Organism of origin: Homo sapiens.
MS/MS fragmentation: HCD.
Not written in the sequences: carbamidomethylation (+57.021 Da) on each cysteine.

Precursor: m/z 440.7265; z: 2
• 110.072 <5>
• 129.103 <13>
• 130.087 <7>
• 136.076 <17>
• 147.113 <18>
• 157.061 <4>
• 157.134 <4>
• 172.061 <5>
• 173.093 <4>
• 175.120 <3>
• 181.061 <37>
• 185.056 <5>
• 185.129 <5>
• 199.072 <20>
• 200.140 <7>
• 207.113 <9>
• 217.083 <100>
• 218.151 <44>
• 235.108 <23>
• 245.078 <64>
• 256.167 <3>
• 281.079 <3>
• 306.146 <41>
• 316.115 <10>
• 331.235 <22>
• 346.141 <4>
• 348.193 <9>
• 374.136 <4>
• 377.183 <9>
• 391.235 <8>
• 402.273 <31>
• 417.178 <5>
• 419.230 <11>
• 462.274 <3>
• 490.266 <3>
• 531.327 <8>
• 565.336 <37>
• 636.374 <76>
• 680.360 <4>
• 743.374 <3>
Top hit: DEAYAIAK (prob. 99%)
Bond coverage: 6 of 7 | Taxon: Homo sapiens | Precursor neutral mass: 879.438 Da
Fragment assignments: a2 217.08, y6 636.37, b2 245.08, y2 218.15, int AYA 306.15, y5 565.34, y4 402.27, int AY 235.11, y3 331.24, y1 147.11, Imm-Y 136.08, y1-H2O 129.10, int AYAI 419.23, b3 316.12, int AY-CO 207.11, int YAI 348.19, y1-NH3 130.09, y2-H2O 200.14, int AI 185.13, int AI-CO 157.13, int AIA 256.17